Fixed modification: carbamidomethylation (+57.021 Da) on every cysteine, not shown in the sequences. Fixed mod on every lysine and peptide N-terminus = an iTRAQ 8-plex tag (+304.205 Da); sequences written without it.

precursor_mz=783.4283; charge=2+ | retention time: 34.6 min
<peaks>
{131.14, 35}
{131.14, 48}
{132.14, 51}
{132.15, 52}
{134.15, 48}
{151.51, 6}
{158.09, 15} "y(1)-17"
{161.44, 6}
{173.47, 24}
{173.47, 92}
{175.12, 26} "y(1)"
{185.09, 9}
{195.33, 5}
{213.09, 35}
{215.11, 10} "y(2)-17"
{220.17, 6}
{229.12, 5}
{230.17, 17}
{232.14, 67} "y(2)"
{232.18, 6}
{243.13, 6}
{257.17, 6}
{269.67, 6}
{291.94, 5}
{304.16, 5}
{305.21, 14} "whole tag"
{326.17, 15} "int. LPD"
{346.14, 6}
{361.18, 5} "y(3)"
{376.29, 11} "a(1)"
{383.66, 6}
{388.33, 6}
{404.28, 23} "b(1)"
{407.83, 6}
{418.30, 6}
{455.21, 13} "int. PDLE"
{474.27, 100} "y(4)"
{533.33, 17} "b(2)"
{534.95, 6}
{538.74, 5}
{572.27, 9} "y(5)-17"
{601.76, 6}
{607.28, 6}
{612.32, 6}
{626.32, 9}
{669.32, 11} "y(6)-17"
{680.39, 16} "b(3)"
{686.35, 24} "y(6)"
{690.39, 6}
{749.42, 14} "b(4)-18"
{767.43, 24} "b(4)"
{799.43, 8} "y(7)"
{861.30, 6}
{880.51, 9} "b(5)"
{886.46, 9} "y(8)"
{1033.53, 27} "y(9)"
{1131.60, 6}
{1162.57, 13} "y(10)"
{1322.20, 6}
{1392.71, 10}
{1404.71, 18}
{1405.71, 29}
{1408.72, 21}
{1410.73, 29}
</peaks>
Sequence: VEFSLPDLEGR [almost certain]
Mods: only the fixed ones
Calculated mass: 1564.8404 Da
Error: +1.1 ppm
Backbone bonds with an ion: 9 of 10
Observed mass: 1564.842 Da
Order not shown by the fragments: P6-D7

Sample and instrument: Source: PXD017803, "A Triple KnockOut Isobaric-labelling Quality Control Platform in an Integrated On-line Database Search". The sample originates from Saccharomyces cerevisiae. Proteolytic enzyme: trypsin. Fragmentation used: HCD.